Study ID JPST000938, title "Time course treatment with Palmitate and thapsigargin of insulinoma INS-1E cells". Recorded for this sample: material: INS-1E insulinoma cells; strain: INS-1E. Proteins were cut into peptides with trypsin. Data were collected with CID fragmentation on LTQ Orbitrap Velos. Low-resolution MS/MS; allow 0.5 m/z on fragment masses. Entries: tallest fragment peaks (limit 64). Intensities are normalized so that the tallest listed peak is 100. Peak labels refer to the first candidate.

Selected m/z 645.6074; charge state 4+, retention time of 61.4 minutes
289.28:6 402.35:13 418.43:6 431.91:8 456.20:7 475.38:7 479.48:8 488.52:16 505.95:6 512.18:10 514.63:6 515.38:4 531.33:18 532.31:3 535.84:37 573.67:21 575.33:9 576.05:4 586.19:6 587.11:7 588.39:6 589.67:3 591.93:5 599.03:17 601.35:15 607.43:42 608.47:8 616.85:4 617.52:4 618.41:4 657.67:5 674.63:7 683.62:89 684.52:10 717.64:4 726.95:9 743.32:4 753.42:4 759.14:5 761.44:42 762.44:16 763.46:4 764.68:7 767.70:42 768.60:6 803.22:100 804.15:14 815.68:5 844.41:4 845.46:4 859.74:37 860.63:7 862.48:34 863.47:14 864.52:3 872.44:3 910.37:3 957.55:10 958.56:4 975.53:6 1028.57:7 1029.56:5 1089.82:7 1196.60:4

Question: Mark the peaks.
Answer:
- 289.28: y2
- 402.35: y3
- 418.43: b1
- 431.91: y7++
- 475.38: b2
- 488.52: y8++
- 531.33: y4
- 532.31: y4 isotope
- 575.33: b5++
- 588.39: b3
- 599.03: y11-H2O++
- 683.62: b7++
- 717.64: b4
- 743.32: y6-H2O
- 761.44: y6
- 762.44: y6 isotope
- 767.70: b9++
- 803.22: b10++
- 844.41: y7-H2O
- 859.74: b11++
- 862.48: y7
- 863.47: y7 isotope
- 910.37: b12++
- 957.55: y8-H2O
- 975.53: y8
- 1089.82: b15++

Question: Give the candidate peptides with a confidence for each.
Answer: (+304.21)-LGIEK(+304.21)TDPAALTDDEINR, near certain, 99%

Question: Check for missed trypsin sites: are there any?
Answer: n = 1; after K5.

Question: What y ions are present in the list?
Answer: y2, y3, y4, y6, y7 and y8.